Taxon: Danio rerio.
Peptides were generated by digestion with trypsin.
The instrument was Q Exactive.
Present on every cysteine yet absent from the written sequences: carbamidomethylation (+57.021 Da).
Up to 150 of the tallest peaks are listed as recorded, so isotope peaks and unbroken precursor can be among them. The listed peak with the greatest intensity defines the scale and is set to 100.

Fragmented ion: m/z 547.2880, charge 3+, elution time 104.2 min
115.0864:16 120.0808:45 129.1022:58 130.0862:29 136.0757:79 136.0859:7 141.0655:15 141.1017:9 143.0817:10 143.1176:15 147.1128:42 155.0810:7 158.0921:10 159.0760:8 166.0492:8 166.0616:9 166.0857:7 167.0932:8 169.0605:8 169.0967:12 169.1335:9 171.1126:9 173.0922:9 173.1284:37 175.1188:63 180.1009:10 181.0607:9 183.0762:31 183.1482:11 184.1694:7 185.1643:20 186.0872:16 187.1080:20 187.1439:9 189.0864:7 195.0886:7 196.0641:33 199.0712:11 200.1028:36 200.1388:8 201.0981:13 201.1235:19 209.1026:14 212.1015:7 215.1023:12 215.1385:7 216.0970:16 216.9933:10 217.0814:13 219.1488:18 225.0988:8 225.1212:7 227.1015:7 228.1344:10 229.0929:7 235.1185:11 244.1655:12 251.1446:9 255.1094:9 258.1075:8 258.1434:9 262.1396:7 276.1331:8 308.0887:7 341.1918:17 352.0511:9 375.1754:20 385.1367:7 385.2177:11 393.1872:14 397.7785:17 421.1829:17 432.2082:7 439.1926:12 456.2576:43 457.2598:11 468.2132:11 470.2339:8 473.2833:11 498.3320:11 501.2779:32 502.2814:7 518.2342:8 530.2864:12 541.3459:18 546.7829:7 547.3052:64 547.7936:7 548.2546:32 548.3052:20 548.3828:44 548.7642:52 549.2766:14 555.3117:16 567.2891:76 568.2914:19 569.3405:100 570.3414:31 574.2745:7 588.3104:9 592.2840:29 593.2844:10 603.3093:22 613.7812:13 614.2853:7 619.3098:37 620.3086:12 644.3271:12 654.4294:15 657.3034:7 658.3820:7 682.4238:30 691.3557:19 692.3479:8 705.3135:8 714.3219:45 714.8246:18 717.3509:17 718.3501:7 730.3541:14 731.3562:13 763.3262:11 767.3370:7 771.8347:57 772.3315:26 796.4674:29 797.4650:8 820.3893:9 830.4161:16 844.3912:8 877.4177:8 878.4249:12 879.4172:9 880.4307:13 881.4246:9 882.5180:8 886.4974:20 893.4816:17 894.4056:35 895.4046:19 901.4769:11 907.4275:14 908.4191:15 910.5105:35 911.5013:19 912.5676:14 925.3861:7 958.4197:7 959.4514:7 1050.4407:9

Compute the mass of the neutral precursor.
The calculation (m/z − 1.00728) × 3 returns 1638.842 Da.

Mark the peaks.
147.1128,y1
341.1918,y3
470.2339,y4
567.2891,y5
730.3541,y6
844.3912,y7
385.2177,b3
456.2576,b4
569.3405,b5
682.4238,b6
796.4674,b7
910.5105,b8
129.1022,y1-H2O
130.0862,y1-NH3
549.2766,y5-H2O
120.0808,b2-NH3(2+)
893.4816,b8-NH3
541.3459,a5
654.4294,a6
882.5180,a8
421.1829,int. PEGH
136.0757,immonium Y
457.2598,b4 M+1
568.2914,y5 M+1
570.3414,b5 M+1
797.4650,b7 M+1

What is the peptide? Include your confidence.
RVEAIINNYPEGHK 99%

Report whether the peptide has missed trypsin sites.
The enzyme failed to cut after R1, giving a count of 1.

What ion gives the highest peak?
Ion b5 is the peak at m/z 569.3405: the first 5 residues (RVEAI), charge 1+.

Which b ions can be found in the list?
b3, b4, b5, b6, b7 and b8.

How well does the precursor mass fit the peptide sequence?
Computed m/z 547.2899, giving -3.4 ppm error.